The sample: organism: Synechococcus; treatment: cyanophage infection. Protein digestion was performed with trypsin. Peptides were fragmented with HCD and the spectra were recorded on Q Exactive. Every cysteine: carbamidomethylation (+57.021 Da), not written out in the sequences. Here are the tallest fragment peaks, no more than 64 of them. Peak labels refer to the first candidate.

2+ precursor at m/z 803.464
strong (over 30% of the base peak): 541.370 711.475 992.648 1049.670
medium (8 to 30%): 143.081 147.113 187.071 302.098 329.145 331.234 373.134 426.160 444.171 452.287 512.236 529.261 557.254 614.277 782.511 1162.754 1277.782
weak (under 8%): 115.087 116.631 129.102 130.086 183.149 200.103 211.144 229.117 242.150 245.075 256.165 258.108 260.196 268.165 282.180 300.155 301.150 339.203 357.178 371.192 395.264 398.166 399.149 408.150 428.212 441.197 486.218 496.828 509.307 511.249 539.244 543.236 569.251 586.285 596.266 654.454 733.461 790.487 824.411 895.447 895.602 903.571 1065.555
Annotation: 147.113 -> y1 +K; 260.196 -> y2 +I; 331.234 -> y3 +A; 541.370 -> y5 +PL; 654.454 -> y6 +L; 711.475 -> y7 +G; 782.511 -> y8 +A; 895.602 -> y9 +L; 992.648 -> y10 +P; 496.828 -> y10^2; 1049.670 -> y11 +G; 1162.754 -> y12 +L; 1277.782 -> y13 +D; 143.081 -> b2 +AA; 200.103 -> b3 +G; 329.145 -> b4 +E; 444.171 -> b5 +D; 557.254 -> b6 +L; 614.277 -> b7 +G; 824.411 -> b9 +PL; 895.447 -> b10 +A; 1065.555 -> b12 +GL; 129.102 -> y1-18; 130.086 -> y1-17; 426.160 -> b5-18; 539.244 -> b6-18; 596.266 -> b7-18; 115.087 -> a2; 301.150 -> a4; 529.261 -> a6; 586.285 -> a7; 183.149 -> PL-28 internal; 187.071 -> GE internal; 211.144 -> PL internal; 229.117 -> DL internal; 242.150 -> LAG internal; 245.075 -> ED internal; 258.108 -> AGE internal; 268.165 -> LGP internal; 282.180 -> PLA internal; 302.098 -> GED internal; 339.203 -> GPLA internal; 373.134 -> AGED internal; 395.264 -> LPLA internal; 452.287 -> PLAGL internal
Best hit: AAGEDLGPLAGLPLAIK - secure
Elemental formula: C73H124N18O22
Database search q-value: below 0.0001
Order taken from the database: P13-L14